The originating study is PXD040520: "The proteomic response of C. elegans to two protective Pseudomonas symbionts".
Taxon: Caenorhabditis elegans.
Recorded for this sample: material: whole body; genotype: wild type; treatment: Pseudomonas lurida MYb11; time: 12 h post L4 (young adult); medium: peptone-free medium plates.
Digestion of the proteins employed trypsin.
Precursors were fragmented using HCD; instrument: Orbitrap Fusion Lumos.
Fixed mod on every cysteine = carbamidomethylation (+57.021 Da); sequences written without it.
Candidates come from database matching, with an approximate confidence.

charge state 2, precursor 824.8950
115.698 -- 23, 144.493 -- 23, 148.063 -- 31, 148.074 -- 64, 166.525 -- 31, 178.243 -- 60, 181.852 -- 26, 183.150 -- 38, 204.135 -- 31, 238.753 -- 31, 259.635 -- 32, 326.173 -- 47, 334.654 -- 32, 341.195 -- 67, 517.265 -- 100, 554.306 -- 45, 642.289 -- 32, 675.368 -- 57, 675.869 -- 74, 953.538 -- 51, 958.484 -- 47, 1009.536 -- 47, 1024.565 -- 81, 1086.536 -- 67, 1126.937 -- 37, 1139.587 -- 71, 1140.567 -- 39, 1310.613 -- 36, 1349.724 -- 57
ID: SGATM(ox)VQVNIDPESGK
Match confidence: 0.90
Modifications: oxidation on M5; Chemical formula: C67H113N19O27S; Monoisotopic mass: 1647.7774 Da; Precursor mass error: -1.2 ppm; Matched intensity: 18%; Cleavages seen: 4 of 15; Protein: Methanethiol oxidase (semo-1, Q9XXF9); Residues: 419-434; Observed mass: 1647.775 Da
Annotated peaks: 204.135 is y2, 517.265 is y5, 958.484 is y9, 1086.536 is y10
Probably co-isolated: LGQPLDAGQTLNVHGK (2+, m/z 824.44): 341.195 is y3, 554.306 is y5, 1139.587 is y11, 1349.724 is y13